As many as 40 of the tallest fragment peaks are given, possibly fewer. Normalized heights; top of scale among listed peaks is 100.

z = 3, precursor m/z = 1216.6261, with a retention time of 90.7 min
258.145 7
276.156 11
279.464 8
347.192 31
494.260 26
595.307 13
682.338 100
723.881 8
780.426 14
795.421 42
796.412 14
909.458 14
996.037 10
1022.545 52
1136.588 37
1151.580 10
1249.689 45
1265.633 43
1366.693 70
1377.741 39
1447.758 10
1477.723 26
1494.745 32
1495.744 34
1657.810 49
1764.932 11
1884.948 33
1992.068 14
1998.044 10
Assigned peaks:
682.338	y6
1366.693	y12
1022.545	b9
1657.810	y14
1249.689	b11
1265.633	y11
795.421	y7
1377.741	b12
1136.588	b10
1495.744	y13 iso1
1884.948	y16
1494.745	y13
347.192	y3
1477.723	y13-NH3
494.260	y4
909.458	b8
780.426	b7
595.307	y5
276.156	y2
1151.580	y10
1998.044	y17
996.037	b17(2+)
1447.758	b13-NH3
723.881	b13-H2O(2+)
258.145	y2-H2O
Likeliest peptide: IITHSLDELNLQSWLNLYQTNENLISTFAEK (confidence 0.99)
Molecular formula: C164H255N41O53; Precursor error: +1.3 ppm; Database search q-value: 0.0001; Protein match: SWI5-dependent HO expression protein 3 (SHE3, P38272); Protein's organism: Saccharomyces cerevisiae; Precursor neutral mass: 3646.856 Da; Residues whose order the peaks leave open: I1-D7, S13-W14, N16-L17, E22-L24, E30-K31

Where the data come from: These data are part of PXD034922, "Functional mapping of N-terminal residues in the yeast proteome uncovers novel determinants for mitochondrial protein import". The sample derives from Saccharomyces cerevisiae. Sample details: strain: BY4741; material: cells; genotype: ARD1-protein A tagged; treatment: bait Ard1p (NatA); extract: IgG affinity purification of translating ribosomes (sel-TRAP). Protease: trypsin. Instrument = Q Exactive; fragmentation = HCD.